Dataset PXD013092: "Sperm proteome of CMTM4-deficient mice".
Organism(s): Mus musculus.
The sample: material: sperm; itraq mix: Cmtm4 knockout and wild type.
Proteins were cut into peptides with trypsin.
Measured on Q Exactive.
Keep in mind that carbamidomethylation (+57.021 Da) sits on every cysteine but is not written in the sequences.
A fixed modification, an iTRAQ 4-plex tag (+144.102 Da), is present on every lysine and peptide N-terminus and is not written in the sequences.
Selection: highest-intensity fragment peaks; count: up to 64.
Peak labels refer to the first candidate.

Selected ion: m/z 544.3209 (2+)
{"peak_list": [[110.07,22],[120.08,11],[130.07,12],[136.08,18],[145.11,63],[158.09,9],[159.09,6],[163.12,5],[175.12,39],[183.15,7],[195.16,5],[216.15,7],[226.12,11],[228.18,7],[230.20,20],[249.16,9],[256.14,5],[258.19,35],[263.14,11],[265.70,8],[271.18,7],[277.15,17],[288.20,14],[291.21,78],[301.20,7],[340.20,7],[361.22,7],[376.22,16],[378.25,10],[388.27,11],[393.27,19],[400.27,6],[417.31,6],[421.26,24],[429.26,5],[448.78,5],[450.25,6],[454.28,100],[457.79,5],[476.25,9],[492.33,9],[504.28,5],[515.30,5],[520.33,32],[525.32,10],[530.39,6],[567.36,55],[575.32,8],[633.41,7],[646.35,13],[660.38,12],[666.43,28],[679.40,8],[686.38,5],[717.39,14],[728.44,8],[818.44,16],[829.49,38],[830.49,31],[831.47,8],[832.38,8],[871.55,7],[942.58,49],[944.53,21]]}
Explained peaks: {"291.21": "y1", "378.25": "y2", "525.32": "y3", "216.15": "b1", "450.25": "b3", "361.22": "y2-17", "120.08": "F immonium", "145.11": "intact tag"}
Putative IDs:
* ASFIFSK - likely
Precursor neutral mass: 1086.627 Da